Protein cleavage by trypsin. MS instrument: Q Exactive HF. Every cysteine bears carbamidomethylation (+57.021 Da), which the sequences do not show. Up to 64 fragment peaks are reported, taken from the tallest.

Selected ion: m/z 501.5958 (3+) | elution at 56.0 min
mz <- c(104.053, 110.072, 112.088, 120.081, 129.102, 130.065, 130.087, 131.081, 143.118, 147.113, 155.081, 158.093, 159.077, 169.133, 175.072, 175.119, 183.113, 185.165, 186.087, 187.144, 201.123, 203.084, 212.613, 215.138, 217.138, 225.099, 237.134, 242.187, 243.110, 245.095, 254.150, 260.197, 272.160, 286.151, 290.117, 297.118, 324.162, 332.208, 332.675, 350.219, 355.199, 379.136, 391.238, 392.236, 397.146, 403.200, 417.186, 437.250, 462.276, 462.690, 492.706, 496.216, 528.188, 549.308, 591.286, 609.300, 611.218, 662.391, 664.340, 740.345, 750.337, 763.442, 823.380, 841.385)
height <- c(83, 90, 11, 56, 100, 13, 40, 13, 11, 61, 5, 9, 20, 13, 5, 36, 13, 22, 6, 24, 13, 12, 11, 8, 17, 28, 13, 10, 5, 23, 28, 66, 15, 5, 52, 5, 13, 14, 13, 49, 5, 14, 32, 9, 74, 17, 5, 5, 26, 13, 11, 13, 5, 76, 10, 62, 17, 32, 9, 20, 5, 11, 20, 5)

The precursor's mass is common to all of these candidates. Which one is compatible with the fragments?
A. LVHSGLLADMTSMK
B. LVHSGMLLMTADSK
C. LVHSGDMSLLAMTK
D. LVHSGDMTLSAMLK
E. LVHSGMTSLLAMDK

Chosen: D (LVHSGDMTLSAMLK).

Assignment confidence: very strong
Matched peaks:
y1-H2O: 129.102
immonium H: 110.072
immonium M: 104.053
y5: 549.308
int(HSGD): 397.146
y2: 260.197
b6: 609.300
y1: 147.113
int(SAM): 290.117
b3: 350.219
y1-NH3: 130.087
y6: 662.391
y3: 391.238
int(LSA-H2O): 254.150
int(HS): 225.099
y4: 462.276
int(TL-CO): 187.144
a2: 185.165
b7: 740.345
b8-H2O: 823.380
int(SA): 159.077
int(LSAM): 403.200
int(LSA): 272.160
b3-H2O: 332.208
int(VH): 237.134
int(SA-CO): 131.081
int(LS-H2O): 183.113
int(LS): 201.123
int(AM): 203.084
y7: 763.442
b6-H2O: 591.286
y2-H2O: 242.187
int(TL): 215.138
b4: 437.250
b8: 841.385